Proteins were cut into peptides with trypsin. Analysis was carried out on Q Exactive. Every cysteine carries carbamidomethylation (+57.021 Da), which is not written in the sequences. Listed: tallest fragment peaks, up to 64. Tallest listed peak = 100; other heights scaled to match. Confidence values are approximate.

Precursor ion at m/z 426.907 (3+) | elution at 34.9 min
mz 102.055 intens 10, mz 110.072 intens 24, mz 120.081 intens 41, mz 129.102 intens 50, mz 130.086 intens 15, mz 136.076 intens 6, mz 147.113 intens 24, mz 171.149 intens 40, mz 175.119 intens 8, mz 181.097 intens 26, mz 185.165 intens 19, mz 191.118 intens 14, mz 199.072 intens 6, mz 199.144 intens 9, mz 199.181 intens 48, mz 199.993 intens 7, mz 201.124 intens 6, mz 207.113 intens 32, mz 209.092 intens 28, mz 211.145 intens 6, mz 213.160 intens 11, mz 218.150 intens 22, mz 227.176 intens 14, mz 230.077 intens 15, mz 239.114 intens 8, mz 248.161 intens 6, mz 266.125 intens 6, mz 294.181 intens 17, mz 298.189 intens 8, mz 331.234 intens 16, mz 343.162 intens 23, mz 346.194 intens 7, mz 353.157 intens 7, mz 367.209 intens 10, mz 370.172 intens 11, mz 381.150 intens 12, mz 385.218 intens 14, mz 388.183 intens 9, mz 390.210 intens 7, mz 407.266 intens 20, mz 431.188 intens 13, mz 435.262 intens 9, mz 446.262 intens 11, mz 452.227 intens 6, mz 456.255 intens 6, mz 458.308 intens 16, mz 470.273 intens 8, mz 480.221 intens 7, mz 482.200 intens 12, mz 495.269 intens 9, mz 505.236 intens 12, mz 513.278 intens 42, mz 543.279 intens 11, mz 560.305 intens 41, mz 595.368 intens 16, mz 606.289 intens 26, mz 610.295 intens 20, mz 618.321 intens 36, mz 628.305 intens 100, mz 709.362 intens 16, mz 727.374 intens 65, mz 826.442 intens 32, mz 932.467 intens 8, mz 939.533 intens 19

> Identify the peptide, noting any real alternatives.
{"EPLIVVDGAHTK": "confident"}

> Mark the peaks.
628.305  y6
727.374  y7
129.102  y1-H2O
513.278  y5
826.442  y8
209.092  b2-H2O
110.072  H immonium
147.113  y1
343.162  internal-VDGA
610.295  y6-H2O
939.533  y9
709.362  y7-H2O
130.086  y1-NH3
385.218  y3
381.150  internal-DGAH
102.055  a1
367.209  y3-H2O
495.269  y5-H2O
435.262  b4-H2O
456.255  y4
248.161  y2
266.125  internal-GAH
Likely also present: AFKGDSLNDLAK [z=3] - y2 218.150, y3 331.234, y4 446.262, y5 560.305, b6 606.289, y9 932.467